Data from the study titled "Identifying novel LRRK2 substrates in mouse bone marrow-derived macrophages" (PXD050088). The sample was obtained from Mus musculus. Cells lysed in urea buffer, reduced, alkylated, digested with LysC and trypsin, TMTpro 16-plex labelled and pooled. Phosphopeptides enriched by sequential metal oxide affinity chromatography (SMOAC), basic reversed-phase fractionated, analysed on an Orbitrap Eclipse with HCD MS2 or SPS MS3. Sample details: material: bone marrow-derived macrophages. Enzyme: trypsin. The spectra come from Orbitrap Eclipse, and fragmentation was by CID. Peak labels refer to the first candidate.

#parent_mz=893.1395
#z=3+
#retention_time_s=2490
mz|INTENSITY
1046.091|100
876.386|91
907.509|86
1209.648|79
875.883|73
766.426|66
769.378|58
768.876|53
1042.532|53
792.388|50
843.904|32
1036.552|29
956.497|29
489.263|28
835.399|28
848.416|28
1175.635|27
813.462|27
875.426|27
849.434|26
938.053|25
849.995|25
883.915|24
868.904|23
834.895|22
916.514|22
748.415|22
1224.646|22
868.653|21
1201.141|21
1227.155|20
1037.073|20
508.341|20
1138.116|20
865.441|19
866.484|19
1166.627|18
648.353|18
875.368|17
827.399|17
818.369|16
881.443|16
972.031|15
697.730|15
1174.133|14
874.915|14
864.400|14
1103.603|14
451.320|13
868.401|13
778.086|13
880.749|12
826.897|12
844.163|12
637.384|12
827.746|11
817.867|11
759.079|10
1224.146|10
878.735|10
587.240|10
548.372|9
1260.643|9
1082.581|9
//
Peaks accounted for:
451.32: y1
508.34: y2
637.38: y3
766.43: y4
938.05: y8++
1046.09: y10++
697.73: y10+++
1103.60: y11++
587.24: b2
956.50: b8++
748.42: y4-H2O
489.26: b2-H3PO4
850.00: b7-H3PO4++
907.51: b8-H3PO4++
972.03: b9-H3PO4++
1036.55: b10-H3PO4++
Rank 1: (+304.21)-S(+79.97)DSEK(+304.21)K(+304.21)EDEEGK(+304.21)
ID confidence: high
Molecular formula: C86[13C]28H190N19[15N]8O42P
Intensity explained: 30%
Bond coverage: 7 of 11
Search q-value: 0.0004
Protein's organism: Mus musculus
Measured neutral mass: 2676.397 Da